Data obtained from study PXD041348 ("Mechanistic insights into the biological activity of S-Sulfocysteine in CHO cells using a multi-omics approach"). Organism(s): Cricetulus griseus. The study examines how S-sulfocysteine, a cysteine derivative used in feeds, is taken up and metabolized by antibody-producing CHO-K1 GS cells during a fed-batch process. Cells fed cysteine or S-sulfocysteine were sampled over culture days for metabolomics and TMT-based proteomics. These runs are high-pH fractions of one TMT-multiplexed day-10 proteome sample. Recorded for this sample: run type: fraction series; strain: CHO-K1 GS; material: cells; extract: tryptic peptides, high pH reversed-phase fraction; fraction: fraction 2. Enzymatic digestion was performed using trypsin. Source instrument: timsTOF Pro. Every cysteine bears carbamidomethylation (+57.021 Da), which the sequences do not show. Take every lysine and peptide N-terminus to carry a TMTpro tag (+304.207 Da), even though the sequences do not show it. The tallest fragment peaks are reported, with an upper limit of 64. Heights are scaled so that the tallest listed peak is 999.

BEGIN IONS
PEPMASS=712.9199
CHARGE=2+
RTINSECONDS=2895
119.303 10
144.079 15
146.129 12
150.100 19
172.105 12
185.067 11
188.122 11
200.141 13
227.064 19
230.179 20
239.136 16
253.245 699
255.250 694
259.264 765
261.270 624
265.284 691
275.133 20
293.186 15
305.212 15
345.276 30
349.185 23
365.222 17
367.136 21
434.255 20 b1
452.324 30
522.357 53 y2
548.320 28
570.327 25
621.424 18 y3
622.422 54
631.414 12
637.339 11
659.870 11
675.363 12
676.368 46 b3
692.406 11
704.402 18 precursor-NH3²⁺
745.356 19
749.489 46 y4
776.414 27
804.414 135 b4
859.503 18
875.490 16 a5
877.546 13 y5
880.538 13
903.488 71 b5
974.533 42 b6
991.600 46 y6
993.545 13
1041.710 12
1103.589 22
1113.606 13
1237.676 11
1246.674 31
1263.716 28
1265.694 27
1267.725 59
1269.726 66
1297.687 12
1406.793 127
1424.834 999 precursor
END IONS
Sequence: ENQQVAK
Chance of being right: 90%
Modified residues: only the fixed ones
Monoisotopic mass: 1423.8280 Da
Intensity explained: 25%
Bond coverage: 6 of 6
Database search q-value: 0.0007
Neutral mass: 1423.825 Da
Order not shown by the fragments: none